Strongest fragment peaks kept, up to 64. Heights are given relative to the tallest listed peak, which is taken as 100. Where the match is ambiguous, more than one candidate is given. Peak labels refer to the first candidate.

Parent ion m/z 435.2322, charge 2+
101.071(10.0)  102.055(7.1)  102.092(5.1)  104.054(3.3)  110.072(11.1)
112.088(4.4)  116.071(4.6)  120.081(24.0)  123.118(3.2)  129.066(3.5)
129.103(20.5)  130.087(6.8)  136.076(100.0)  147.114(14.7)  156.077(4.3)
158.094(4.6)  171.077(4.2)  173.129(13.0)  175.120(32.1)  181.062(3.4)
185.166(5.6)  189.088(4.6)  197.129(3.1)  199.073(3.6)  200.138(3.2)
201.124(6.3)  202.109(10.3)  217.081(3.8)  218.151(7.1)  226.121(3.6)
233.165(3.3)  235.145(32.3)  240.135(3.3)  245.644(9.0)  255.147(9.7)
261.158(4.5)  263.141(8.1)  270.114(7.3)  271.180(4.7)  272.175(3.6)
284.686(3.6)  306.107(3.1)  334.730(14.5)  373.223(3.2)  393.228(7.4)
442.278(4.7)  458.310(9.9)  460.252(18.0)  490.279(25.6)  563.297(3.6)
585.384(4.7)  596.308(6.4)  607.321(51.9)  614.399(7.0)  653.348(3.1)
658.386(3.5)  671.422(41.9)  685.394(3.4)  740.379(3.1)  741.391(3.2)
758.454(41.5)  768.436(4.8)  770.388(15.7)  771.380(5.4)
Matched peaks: y1+ at 175.120 | y2+ at 272.175 | y3+ at 373.223 | y4+ at 460.252 | y5+ at 607.321 | y6+ at 770.388 | b2+ at 263.141 | y1-NH3+ at 158.094 | y2-NH3+ at 255.147 | a2+ at 235.145 | ST-H2O internal at 171.077 | ST internal at 189.088 | immonium R-NH3 at 112.088 | immonium F at 120.081 | immonium Y at 136.076
ID: VYFSTPR (0.99)
Modified residues: none | Chemical formula: C41H60N10O11 | Monoisotopic mass: 868.4443 Da | Bond coverage: 6 of 6 | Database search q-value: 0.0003 | Protein's organism: Saccharomyces cerevisiae

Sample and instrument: This one is from Saccharomyces cerevisiae. The sample: material: mitochondria; genotype: fmp40 deletion; method: Orbitrap Exploris 480, DDA positive mode. The digestion used trypsin. How were the ions fragmented? By HCD.